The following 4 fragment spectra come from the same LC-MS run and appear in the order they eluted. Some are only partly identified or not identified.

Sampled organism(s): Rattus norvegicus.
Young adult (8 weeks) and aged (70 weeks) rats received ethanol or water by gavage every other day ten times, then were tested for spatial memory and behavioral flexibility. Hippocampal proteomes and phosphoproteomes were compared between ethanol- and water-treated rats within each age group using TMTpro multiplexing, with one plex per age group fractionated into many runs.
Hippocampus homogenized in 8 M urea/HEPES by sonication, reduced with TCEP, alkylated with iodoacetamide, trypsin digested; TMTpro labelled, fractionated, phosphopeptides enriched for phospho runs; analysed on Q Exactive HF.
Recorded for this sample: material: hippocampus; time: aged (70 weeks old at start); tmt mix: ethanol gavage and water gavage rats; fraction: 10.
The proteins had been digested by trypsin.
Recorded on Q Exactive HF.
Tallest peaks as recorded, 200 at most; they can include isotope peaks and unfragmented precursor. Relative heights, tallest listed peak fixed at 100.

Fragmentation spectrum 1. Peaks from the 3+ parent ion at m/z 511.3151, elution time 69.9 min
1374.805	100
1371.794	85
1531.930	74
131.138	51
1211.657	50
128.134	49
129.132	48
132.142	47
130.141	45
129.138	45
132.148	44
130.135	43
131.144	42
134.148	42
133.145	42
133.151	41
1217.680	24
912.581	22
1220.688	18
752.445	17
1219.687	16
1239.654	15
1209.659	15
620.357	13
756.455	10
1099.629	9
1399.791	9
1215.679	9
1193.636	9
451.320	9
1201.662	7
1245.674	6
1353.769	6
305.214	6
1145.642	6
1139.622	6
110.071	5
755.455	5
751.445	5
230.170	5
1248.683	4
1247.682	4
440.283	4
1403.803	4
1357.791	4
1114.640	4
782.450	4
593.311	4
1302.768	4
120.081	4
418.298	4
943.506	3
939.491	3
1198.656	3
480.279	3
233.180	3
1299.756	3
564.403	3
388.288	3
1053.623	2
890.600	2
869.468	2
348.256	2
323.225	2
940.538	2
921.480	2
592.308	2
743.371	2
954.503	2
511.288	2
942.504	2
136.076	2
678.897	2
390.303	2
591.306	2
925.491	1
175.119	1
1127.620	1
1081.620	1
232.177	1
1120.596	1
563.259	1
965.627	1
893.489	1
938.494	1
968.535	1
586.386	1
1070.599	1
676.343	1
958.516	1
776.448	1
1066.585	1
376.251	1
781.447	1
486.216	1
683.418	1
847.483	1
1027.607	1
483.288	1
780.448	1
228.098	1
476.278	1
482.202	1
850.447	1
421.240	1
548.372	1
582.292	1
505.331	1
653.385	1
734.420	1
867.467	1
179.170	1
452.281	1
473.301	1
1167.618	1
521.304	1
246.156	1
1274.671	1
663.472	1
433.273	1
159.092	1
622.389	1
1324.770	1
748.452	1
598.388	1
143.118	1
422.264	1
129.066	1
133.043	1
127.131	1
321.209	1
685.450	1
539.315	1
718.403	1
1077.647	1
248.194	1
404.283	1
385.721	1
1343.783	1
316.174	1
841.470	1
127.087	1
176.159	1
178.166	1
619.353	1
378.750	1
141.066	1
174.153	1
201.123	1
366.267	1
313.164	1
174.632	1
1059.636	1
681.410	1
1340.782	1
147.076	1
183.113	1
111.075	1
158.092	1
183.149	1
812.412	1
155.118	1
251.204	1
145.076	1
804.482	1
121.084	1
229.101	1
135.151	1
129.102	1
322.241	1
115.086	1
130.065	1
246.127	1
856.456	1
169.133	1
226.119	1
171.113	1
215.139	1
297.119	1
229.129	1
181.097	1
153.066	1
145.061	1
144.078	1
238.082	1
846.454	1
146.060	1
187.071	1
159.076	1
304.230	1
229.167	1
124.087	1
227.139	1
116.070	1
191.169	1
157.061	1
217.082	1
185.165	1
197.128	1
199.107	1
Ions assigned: no assignments
Rank 1: unassigned

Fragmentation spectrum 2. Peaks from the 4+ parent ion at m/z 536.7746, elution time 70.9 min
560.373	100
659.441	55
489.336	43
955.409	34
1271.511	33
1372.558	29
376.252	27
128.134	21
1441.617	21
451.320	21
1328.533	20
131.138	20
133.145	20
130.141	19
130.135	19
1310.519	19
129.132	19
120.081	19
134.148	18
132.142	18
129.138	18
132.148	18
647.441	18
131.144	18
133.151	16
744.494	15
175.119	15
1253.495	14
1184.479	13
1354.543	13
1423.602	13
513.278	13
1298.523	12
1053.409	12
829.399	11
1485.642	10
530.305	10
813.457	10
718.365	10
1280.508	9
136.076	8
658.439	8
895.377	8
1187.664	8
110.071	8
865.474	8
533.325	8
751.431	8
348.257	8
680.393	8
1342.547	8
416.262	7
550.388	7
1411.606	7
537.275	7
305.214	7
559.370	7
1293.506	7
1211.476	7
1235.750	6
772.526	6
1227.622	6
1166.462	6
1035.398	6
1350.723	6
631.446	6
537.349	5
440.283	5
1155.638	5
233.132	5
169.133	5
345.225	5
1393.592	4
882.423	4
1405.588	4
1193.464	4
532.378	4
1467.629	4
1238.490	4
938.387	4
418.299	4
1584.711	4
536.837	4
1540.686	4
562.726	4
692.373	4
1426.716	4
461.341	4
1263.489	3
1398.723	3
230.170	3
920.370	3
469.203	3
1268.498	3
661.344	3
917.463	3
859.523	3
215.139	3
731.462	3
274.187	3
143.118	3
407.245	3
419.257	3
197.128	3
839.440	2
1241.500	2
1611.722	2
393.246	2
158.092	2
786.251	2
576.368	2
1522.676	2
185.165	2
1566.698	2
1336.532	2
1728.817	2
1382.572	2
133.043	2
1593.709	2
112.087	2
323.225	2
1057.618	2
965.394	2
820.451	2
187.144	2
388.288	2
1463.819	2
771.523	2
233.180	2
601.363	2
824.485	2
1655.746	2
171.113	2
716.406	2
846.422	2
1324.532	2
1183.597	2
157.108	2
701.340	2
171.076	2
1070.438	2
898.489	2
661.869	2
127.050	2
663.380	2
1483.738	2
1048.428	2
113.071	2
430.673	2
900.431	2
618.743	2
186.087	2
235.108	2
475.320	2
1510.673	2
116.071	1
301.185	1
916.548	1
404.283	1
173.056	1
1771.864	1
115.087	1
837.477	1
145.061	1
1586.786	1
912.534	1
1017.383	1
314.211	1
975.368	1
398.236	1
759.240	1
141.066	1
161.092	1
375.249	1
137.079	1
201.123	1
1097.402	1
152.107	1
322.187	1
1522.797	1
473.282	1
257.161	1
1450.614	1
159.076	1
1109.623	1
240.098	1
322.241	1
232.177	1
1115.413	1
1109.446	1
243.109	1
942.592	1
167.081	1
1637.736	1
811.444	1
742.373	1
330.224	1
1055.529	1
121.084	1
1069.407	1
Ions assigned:
m/z 175.119: y1
m/z 274.187: y2
m/z 345.225: y3
m/z 416.262: y4
m/z 530.305: y5
m/z 661.344: y6
m/z 718.365: y7
m/z 846.422: y8
m/z 917.463: y9
m/z 1070.438: y10
m/z 1184.479: y12
m/z 1271.511: y13
m/z 1372.558: y14
m/z 1485.642: y15
m/z 1584.711: y16
m/z 1655.746: y17
m/z 376.252: b1
m/z 489.336: b2
m/z 560.373: b3
m/z 659.441: b4
m/z 772.526: b5
m/z 1227.622: b10
m/z 1426.716: b12
m/z 1483.738: b13
m/z 1728.817: b15
m/z 157.108: y1-H2O
m/z 158.092: y1-NH3
m/z 257.161: y2-NH3
m/z 513.278: y5-NH3
m/z 701.340: y7-NH3
m/z 829.399: y8-NH3
m/z 900.431: y9-NH3
m/z 1053.409: y10-NH3
m/z 1109.446: y11-H2O
m/z 1166.462: y12-H2O
m/z 1253.495: y13-H2O
m/z 1354.543: y14-H2O
m/z 1467.629: y15-H2O
m/z 1566.698: y16-H2O
m/z 1637.736: y17-H2O
m/z 942.592: b7-H2O
m/z 348.257: a1
m/z 461.341: a2
m/z 532.378: a3
m/z 631.446: a4
m/z 1398.723: a12
m/z 127.050: SG-H2O internal
m/z 143.118: AV-CO internal
m/z 145.061: SG internal
m/z 171.113: AV internal
m/z 186.087: QG internal
m/z 187.144: LT-CO internal
m/z 197.128: LT-H2O internal
m/z 215.139: LT internal
m/z 112.087: R-NH3 immonium
m/z 305.214: tag ion
m/z 128.134: reporter
m/z 129.132: reporter
m/z 129.138: reporter
m/z 130.135: reporter
m/z 130.141: reporter
m/z 131.138: reporter
m/z 131.144: reporter
m/z 132.142: reporter
m/z 132.148: reporter
m/z 133.145: reporter
m/z 133.151: reporter
m/z 134.148: reporter
Rank 1: [TMTpro]-AIAVLTSGGDAQGMNAAVR plus a calcium ion in place of two protons (+37.947 Da), site not determined [90%]

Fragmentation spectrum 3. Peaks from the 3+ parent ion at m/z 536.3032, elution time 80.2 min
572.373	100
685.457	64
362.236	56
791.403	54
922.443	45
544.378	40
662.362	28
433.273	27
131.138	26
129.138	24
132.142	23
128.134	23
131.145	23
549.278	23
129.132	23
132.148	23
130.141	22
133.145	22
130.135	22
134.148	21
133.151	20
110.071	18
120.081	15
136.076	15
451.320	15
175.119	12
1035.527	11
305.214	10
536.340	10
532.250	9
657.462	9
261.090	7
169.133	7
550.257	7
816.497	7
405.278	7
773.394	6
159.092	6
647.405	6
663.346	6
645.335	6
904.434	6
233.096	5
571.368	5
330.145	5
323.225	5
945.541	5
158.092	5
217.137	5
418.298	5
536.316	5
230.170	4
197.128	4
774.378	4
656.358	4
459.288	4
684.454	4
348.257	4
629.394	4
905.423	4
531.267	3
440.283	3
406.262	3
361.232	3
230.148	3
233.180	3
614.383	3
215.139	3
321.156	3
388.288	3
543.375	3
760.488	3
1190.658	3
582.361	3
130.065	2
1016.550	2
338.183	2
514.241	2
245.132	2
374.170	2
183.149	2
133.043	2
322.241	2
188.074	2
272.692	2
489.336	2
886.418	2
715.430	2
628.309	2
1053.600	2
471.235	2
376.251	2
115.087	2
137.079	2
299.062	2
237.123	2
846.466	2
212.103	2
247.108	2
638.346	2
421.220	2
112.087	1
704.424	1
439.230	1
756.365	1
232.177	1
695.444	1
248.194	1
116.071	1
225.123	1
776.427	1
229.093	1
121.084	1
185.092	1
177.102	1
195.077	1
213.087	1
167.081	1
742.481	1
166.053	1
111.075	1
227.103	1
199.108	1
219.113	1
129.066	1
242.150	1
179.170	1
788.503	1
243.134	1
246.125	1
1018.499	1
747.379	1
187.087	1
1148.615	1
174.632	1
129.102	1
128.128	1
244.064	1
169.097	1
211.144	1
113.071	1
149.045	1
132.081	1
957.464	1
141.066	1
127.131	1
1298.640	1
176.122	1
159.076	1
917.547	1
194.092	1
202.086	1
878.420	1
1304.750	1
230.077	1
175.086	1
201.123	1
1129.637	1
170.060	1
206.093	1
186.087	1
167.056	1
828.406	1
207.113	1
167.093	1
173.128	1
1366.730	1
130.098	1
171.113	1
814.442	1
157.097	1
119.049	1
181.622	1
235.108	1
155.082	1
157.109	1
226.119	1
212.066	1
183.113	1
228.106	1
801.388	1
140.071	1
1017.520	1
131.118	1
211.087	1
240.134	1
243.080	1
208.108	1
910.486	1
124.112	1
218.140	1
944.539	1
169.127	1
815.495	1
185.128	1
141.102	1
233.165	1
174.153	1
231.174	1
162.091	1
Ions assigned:
m/z 175.119: y1
m/z 338.183: y2
m/z 421.220: y3
m/z 549.278: y4
m/z 662.362: y5
m/z 791.403: y6
m/z 922.443: y7
m/z 1035.527: y8
m/z 1148.615: y9
m/z 362.236: b1
m/z 459.288: b2
m/z 572.373: b3
m/z 685.457: b4
m/z 816.497: b5
m/z 945.541: b6
m/z 157.109: y1-H2O
m/z 158.092: y1-NH3
m/z 321.156: y2-NH3
m/z 531.267: y4-H2O
m/z 532.250: y4-NH3
m/z 645.335: y5-NH3
m/z 773.394: y6-H2O
m/z 774.378: y6-NH3
m/z 904.434: y7-H2O
m/z 905.423: y7-NH3
m/z 1017.520: y8-H2O
m/z 1018.499: y8-NH3
m/z 544.378: a3
m/z 657.462: a4
m/z 788.503: a5
m/z 917.547: a6
m/z 183.149: PI-CO internal
m/z 194.092: QT[Dehydrated]-H2O internal
m/z 211.144: PI internal
m/z 212.103: QT[Dehydrated] internal
m/z 215.139: EL-CO internal
m/z 217.137: LM-CO internal
m/z 219.113: T[Dehydrated]Y-CO internal
m/z 225.123: EL-H2O internal
m/z 233.096: ME-CO internal
m/z 242.150: LQ internal
m/z 243.080: ME-H2O internal
m/z 243.134: EL internal
m/z 245.132: LM internal
m/z 247.108: T[Dehydrated]Y internal
m/z 261.090: ME internal
m/z 112.087: R-NH3 immonium
m/z 136.076: Y immonium
m/z 305.214: tag ion
m/z 127.131: reporter
m/z 128.128: reporter
m/z 128.134: reporter
m/z 129.132: reporter
m/z 129.138: reporter
m/z 130.135: reporter
m/z 130.141: reporter
m/z 131.138: reporter
m/z 131.145: reporter
m/z 132.142: reporter
m/z 132.148: reporter
m/z 133.145: reporter
m/z 133.151: reporter
m/z 134.148: reporter
m/z 137.079: Y immonium iso1
m/z 176.122: y1 iso1
m/z 218.140: LM-CO internal iso1
Rank 1: [TMTpro]-GPILMELQT[Dehydrated]YR [80%]

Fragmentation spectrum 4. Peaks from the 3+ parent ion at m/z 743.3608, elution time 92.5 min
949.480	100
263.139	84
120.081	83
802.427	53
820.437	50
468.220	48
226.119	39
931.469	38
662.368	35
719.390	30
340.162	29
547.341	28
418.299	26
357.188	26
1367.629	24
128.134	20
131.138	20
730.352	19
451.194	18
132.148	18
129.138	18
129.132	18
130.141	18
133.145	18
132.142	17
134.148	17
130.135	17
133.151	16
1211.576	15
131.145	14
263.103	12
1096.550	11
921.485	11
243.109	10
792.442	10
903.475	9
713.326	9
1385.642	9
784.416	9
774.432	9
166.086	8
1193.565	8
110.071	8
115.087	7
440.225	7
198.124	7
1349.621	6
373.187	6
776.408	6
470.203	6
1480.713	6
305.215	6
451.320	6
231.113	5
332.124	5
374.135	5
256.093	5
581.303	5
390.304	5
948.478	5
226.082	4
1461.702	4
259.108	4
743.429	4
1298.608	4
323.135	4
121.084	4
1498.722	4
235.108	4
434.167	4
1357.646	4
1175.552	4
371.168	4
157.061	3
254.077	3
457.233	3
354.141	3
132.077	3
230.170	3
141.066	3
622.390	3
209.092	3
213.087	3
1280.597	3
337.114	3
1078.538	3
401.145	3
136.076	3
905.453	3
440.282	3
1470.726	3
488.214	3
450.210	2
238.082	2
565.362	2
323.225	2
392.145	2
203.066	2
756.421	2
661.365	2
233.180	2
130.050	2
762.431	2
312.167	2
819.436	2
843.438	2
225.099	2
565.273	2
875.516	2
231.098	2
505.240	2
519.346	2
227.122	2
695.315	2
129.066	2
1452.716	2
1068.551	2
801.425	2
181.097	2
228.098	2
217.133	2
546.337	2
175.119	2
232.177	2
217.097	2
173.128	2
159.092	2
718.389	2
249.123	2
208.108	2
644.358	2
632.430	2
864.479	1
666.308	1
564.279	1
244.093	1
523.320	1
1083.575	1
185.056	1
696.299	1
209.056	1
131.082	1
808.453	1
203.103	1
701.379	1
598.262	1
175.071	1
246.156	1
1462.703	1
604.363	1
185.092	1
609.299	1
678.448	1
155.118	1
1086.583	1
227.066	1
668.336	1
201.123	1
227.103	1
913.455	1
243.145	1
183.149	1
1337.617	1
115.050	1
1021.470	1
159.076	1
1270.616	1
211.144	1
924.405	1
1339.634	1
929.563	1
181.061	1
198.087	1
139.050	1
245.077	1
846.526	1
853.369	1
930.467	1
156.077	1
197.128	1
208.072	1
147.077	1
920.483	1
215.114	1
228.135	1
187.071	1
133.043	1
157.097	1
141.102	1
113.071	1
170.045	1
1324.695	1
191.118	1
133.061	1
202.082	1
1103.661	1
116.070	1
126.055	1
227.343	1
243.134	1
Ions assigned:
m/z 166.086: y1
m/z 263.139: y2
m/z 505.240: y4
m/z 730.352: y6
m/z 843.438: y7
m/z 930.467: y8
m/z 418.299: b1
m/z 547.341: b2
m/z 662.368: b3
m/z 719.390: b4
m/z 820.437: b5
m/z 949.480: b6
m/z 1096.550: b7
m/z 1211.576: b8
m/z 1298.608: b9
m/z 1385.642: b10
m/z 1498.722: b11
m/z 373.187: y3-H2O
m/z 488.214: y4-NH3
m/z 713.326: y6-NH3
m/z 644.358: b3-H2O
m/z 701.379: b4-H2O
m/z 802.427: b5-H2O
m/z 931.469: b6-H2O
m/z 1078.538: b7-H2O
m/z 1193.565: b8-H2O
m/z 1280.597: b9-H2O
m/z 1367.629: b10-H2O
m/z 1480.713: b11-H2O
m/z 390.304: a1
m/z 519.346: a2
m/z 792.442: a5
m/z 921.485: a6
m/z 1068.551: a7
m/z 1270.616: a9
m/z 1357.646: a10
m/z 1470.726: a11
m/z 131.082: GT-CO internal
m/z 141.066: GT-H2O internal
m/z 147.077: SS-CO internal
m/z 157.061: SS-H2O internal
m/z 159.076: GT internal
m/z 173.128: SL-CO internal
m/z 175.071: SS internal
m/z 183.149: LP-CO internal
m/z 185.056: DS-H2O internal
m/z 198.124: PQ-CO internal
m/z 201.123: SL internal
m/z 203.066: DS internal
m/z 203.103: TE-CO internal
m/z 211.144: LP internal
m/z 213.087: TE-H2O internal
m/z 215.114: QN-CO internal
m/z 226.119: PQ internal
m/z 227.066: ED-H2O internal
m/z 231.098: TE internal
m/z 235.108: FD-CO internal
m/z 243.109: QN internal
m/z 245.077: ED internal
m/z 263.103: FD internal
m/z 340.162: PQN internal
m/z 371.168: QNQ internal
m/z 374.135: EFD-H2O internal
m/z 392.145: EFD internal
m/z 468.220: PQNQ internal
m/z 565.273: PQNQP internal
m/z 120.081: F immonium
m/z 305.215: tag ion
m/z 128.134: reporter
m/z 129.132: reporter
m/z 129.138: reporter
m/z 130.135: reporter
m/z 130.141: reporter
m/z 131.138: reporter
m/z 131.145: reporter
m/z 132.142: reporter
m/z 132.148: reporter
m/z 133.145: reporter
m/z 133.151: reporter
m/z 134.148: reporter
m/z 121.084: F immonium iso1
m/z 227.122: PQ internal iso1
Rank 1: [TMTpro]-LEDGTEFDSSLPQNQPF [99%]
Mods: a TMTpro tag on the N-terminus
Formula: C92[13C]7H147N21[15N]2O35